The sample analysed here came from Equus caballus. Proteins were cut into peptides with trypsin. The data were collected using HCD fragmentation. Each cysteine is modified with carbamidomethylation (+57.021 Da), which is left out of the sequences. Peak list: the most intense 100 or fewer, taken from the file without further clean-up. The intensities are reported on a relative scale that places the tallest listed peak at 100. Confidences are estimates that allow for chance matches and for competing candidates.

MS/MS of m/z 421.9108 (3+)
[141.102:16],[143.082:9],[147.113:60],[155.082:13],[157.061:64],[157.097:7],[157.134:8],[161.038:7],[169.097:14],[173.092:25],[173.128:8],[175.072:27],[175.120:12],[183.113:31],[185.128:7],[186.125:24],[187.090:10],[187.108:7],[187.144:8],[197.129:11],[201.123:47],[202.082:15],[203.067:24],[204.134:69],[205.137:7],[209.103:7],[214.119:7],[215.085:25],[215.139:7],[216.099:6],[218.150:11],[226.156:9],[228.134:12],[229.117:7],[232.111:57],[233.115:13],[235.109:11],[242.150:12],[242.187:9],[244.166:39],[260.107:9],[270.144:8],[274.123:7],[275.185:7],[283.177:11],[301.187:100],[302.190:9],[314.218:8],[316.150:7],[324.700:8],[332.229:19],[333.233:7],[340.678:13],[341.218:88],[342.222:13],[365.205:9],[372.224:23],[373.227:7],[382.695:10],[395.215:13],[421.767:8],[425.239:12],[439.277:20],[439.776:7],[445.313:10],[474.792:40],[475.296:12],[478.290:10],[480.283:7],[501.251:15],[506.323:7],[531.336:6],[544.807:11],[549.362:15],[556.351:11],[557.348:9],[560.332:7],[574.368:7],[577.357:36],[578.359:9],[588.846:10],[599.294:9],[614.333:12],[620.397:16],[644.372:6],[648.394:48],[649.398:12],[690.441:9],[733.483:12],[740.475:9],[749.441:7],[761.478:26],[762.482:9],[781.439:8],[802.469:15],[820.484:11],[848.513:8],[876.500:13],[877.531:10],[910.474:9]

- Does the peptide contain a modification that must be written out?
  None to report.

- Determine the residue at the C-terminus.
  Lysine (K)

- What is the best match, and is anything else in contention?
  SDIAHRIVAPGK
Posterior probability: 0.99

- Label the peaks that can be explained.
  m/z 147.113: y1
m/z 175.072: a2
m/z 186.125: y2-H2O
m/z 187.108: y2-NH3
m/z 203.067: b2
m/z 204.134: y2
m/z 205.137: y2 13C
m/z 283.177: y3-H2O
m/z 301.187: y3
m/z 302.190: y3 13C
m/z 316.150: b3
m/z 340.678: b6 2+
m/z 365.205: internal AHR
m/z 372.224: y4
m/z 373.227: y4 13C
m/z 439.277: y8 2+
m/z 439.776: y8 2+ 13C
m/z 474.792: y9 2+
m/z 475.296: y9 2+ 13C
m/z 478.290: internal IAHR
m/z 506.323: internal HRIV
m/z 531.336: y10 2+
m/z 588.846: y11 2+
m/z 740.475: y7
m/z 877.531: y8